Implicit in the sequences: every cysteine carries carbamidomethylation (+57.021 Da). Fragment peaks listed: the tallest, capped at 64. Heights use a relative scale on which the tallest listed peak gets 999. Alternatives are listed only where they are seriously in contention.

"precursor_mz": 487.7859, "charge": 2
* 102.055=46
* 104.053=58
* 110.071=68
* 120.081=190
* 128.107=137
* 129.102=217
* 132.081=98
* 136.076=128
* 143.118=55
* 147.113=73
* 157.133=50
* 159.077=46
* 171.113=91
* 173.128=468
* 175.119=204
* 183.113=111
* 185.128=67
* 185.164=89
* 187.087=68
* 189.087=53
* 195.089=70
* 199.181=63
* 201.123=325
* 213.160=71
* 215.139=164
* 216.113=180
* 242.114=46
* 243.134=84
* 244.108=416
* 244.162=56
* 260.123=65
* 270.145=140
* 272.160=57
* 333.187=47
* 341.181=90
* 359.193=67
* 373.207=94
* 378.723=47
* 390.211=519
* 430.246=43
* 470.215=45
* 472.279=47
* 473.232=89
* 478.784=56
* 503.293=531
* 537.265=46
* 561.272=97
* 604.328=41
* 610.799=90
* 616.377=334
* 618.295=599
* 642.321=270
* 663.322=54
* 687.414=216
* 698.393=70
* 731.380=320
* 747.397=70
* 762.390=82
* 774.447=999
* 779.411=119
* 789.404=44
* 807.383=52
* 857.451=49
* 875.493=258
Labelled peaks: 175.119 = y1; 333.187 = y3; 390.211 = y4; 503.293 = y5; 616.377 = y6; 687.414 = y7; 774.447 = y8; 875.493 = y9; 201.123 = b2; 359.193 = b4; 472.279 = b5; 378.723 = y8-H2O++; 183.113 = b2-H2O; 270.145 = b3-H2O; 341.181 = b4-H2O; 173.128 = a2; 478.784 = p-H2O++; 143.118 = IG-CO internal; 157.133 = AL-CO internal; 159.077 = SA internal; 171.113 = IG internal; 185.128 = AL internal; 189.087 = TS internal; 242.114 = TSA-H2O internal; 260.123 = TSA internal; 272.160 = SAL internal; 373.207 = TSAL internal
Peptide call: VTSALIGASR [very high]
Modifications: none
Chemical formula: C41H75N13O14
Calculated mass: 973.5556 Da
Intensity explained: 53%
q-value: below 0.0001

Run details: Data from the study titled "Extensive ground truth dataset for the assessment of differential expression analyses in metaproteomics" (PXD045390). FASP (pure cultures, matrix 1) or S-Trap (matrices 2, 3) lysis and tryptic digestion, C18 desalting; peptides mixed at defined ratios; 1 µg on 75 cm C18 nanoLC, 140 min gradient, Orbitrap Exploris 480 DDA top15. Enzyme used for proteolysis: trypsin. These are HCD spectra acquired on Orbitrap Exploris 480.